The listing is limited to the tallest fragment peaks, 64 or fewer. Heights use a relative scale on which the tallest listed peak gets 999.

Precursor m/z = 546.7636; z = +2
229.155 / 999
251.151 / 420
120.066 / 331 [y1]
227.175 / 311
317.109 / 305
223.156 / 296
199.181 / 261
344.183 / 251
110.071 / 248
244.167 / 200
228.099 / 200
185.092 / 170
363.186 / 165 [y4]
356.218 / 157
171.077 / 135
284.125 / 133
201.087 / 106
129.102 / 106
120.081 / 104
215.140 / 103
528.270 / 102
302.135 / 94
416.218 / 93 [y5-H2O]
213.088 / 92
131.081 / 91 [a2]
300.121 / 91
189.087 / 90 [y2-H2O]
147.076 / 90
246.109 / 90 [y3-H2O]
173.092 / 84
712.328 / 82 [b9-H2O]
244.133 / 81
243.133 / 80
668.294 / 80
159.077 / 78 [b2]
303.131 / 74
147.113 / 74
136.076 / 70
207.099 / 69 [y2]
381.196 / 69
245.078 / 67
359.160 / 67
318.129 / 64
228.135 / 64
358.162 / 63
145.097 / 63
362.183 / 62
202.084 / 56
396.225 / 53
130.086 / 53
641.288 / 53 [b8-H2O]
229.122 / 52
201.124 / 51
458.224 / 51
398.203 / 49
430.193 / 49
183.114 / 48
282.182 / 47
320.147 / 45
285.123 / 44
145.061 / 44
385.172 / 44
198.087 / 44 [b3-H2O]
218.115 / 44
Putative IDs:
- GTGGVDTAAVGST, 80%
- other, 20%
Precursor neutral mass: 1091.513 Da

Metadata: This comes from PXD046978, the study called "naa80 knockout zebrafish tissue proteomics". Sampled organism(s): Danio rerio. Sample conditions: material: gut; genotype: wild type. Peptides were generated by digestion with trypsin. Run on Orbitrap Exploris 480, fragmented with HCD.